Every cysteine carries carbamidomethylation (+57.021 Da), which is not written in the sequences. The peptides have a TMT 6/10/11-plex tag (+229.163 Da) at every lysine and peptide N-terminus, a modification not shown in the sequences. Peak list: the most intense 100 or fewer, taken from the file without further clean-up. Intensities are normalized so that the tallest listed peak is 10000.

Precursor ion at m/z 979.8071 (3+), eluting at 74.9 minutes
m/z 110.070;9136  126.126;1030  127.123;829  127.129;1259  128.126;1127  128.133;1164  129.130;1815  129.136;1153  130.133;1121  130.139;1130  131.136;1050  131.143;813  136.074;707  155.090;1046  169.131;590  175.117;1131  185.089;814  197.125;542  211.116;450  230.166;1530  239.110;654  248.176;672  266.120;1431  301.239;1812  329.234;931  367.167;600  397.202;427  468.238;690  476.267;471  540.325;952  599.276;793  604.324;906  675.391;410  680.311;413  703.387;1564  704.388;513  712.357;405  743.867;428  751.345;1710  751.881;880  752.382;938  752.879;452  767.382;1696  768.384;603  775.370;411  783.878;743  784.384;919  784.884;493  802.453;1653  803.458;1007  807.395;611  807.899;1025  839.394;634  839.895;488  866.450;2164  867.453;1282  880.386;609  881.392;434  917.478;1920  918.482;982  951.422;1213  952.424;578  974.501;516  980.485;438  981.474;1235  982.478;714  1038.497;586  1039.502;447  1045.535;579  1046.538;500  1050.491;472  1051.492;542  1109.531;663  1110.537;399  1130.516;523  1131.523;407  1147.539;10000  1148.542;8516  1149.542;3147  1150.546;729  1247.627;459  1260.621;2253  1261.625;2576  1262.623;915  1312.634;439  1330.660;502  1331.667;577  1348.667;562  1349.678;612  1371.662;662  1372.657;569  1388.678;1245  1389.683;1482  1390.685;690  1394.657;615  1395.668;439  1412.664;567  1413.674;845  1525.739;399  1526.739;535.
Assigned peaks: 110.070 is H immonium, 126.126 is tag reporter, 127.123 is tag reporter, 127.129 is tag reporter, 128.126 is tag reporter, 128.133 is tag reporter, 129.130 is tag reporter, 129.136 is tag reporter, 130.133 is tag reporter, 130.139 is tag reporter, 131.136 is tag reporter, 131.143 is tag reporter, 136.074 is Y immonium, 169.131 is PV-CO internal, 175.117 is y1, 197.125 is PV internal, 211.116 is TH-CO internal, 230.166 is cleaved tag, 239.110 is TH internal, 266.120 is HQ internal, 301.239 is a1, 329.234 is b1, 367.167 is y6-H2O^2, 397.202 is PVAE internal, 468.238 is PVAEA internal, 476.267 is b2, 540.325 is b3-CH4SO, 599.276 is PVAEAM internal, 604.324 is b3, 680.311 is y5, 703.387 is b4-CH4SO, 704.388 is b4-CH4SO iso1, 751.345 is y6, 767.382 is b4, 768.384 is b4 iso1, 775.370 is b12^2, 802.453 is b5-CH4SO, 803.458 is b5-CH4SO iso1, 839.394 is b13^2, 839.895 is b13^2 iso1, 866.450 is b5, 867.453 is b5 iso1, 880.386 is y7, 881.392 is y7 iso1, 917.478 is b6-CH4SO, 918.482 is b6-CH4SO iso1, 951.422 is y8, 952.424 is y8 iso1, 974.501 is b7-CH4SO, 981.474 is b6, 982.478 is b6 iso1, 1038.497 is b7, 1039.502 is b7 iso1, 1045.535 is b8-CH4SO, 1046.538 is b8-CH4SO iso1, 1050.491 is y9, 1051.492 is y9 iso1, 1109.531 is b8, 1110.537 is b8 iso1, 1130.516 is y10-NH3, 1131.523 is y10-NH3 iso1, 1147.539 is y10, 1148.542 is y10 iso1, 1149.542 is y10 iso2, 1150.546 is y10 iso3, 1247.627 is b10-CH4SO, 1260.621 is y11, 1261.625 is y11 iso1, 1262.623 is y11 iso2, 1348.667 is b11-CH4SO, 1349.678 is b11-CH4SO iso1, 1371.662 is y12-NH3, 1372.657 is y12-NH3 iso1, 1388.678 is y12, 1389.683 is y12 iso1, 1390.685 is y12 iso2, 1394.657 is b11-H2O, 1395.668 is b11-H2O iso1, 1412.664 is b11, 1413.674 is b11 iso1, 1525.739 is y13, 1526.739 is y13 iso1
Sequences that fit: {"VM(ox)QYVN(deam)GATTTHQLPVAEAMLTCR": "very strong"}
Elemental formula: C122[13C]4H206N33[15N]O40S3
Cleavages seen: 18 of 23
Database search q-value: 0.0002
Source protein: Phosphofurin acidic cluster sorting protein 1 (Pacs1, Q8K212)
Organism: Mus musculus
Observed mass: 2936.399 Da
Order not fixed by the main ion series: M20-C23

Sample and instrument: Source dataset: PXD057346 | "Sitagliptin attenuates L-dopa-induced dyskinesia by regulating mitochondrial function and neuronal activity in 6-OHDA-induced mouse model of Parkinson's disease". The biological source of the sample is Mus musculus. Sample conditions: run type: fraction series; material: striatum; mixed conditions: vehicle + L-dopa and sitagliptin + L-dopa; fraction: fraction 07. The peptides result from digestion with trypsin. Instrument: Orbitrap Exploris 240; fragmentation: HCD.